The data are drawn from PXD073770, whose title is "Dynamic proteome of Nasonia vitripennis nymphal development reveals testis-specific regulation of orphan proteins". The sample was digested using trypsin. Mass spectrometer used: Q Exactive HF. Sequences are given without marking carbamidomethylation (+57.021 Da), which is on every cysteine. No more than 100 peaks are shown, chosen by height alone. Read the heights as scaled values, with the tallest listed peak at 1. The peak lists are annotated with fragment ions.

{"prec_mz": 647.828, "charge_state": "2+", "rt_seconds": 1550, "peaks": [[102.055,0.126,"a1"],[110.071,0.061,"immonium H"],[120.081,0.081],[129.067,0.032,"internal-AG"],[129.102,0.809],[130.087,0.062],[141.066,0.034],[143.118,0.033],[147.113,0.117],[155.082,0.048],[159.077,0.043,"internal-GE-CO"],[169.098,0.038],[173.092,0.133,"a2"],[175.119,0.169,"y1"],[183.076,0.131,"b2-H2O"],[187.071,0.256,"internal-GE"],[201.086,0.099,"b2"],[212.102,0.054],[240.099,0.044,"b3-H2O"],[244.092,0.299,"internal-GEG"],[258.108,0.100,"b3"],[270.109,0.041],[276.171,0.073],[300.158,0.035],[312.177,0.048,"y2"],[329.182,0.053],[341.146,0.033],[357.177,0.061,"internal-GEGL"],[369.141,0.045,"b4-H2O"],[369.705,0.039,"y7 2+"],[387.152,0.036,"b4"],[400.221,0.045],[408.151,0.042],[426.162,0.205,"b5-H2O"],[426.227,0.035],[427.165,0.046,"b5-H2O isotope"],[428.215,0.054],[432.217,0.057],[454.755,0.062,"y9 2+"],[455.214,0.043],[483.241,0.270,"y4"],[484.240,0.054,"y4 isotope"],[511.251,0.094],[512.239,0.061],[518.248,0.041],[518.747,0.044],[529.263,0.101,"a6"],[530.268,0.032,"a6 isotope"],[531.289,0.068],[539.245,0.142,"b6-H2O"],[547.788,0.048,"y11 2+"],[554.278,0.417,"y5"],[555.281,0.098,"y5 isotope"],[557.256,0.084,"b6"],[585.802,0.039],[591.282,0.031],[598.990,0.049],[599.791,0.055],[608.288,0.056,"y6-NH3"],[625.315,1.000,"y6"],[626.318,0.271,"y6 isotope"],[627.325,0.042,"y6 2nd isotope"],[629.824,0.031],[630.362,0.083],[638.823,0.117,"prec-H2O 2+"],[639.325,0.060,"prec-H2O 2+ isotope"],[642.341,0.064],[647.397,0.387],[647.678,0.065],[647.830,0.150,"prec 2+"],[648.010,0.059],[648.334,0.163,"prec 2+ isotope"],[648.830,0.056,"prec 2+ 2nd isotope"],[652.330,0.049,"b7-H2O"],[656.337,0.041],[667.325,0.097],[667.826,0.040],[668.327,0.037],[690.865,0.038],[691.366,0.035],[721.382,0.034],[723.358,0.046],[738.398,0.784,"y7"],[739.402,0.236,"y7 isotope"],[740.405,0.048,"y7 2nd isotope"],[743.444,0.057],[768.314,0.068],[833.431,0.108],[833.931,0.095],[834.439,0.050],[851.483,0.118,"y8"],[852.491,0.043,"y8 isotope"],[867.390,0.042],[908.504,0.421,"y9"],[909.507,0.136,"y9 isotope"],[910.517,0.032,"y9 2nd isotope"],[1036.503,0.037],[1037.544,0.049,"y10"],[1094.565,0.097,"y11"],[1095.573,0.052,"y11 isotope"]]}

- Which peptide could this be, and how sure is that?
  EAGEGLIAAGNHR
Certainty: almost certain, 99%

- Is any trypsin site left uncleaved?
  None were missed.

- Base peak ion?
  You are looking at y6 at m/z 625.315, which corresponds to the last 6 residues (AAGNHR), charge 1+.

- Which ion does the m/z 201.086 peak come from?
  Peak at m/z 201.086, assigned b2: the first 2 residues (EA), charge 1+.

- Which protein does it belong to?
  Spectrin alpha chain (A0A7M7IPM5), residues 1900 to 1912 (shared; other genes: 1).